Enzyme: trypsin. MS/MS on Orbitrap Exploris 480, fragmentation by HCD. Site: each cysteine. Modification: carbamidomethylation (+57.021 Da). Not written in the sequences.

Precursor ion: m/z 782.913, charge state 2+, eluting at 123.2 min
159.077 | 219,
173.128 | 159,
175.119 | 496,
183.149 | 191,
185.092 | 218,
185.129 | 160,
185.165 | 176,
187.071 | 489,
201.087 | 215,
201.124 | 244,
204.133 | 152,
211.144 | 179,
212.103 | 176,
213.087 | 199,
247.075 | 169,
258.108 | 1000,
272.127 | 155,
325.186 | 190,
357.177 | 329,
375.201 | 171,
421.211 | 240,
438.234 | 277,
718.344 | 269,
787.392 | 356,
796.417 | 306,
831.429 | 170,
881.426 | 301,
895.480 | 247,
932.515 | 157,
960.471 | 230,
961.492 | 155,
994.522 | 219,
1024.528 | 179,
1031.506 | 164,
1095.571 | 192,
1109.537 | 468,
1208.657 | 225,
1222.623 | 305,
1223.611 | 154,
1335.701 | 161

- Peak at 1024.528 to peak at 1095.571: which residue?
  The step is 71.043; alanine (A) has residue mass 71.037 and matches it.

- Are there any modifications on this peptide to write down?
  No reportable modification.

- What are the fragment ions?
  {"159.077": "a2", "187.071": "b2", "204.133": "y2", "258.108": "b3", "357.177": "b4", "421.211": "y4-17", "438.234": "y4", "796.417": "y8", "895.480": "y9", "1024.528": "y10", "1095.571": "y11", "1208.657": "y12"}

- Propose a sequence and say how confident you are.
  DAAVLAEVTGTVSFGK - confident

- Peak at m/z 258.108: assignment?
  Peak m/z 258.108 -> b3: the first 3 residues (DAA), charge 1+.

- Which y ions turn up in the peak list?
  y2, y4, y8, y9, y10, y11 and y12.

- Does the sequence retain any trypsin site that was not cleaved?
  No site was missed.

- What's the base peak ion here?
  At m/z 258.108 the ion is b3, which denotes the first 3 residues (DAA), charge 1+.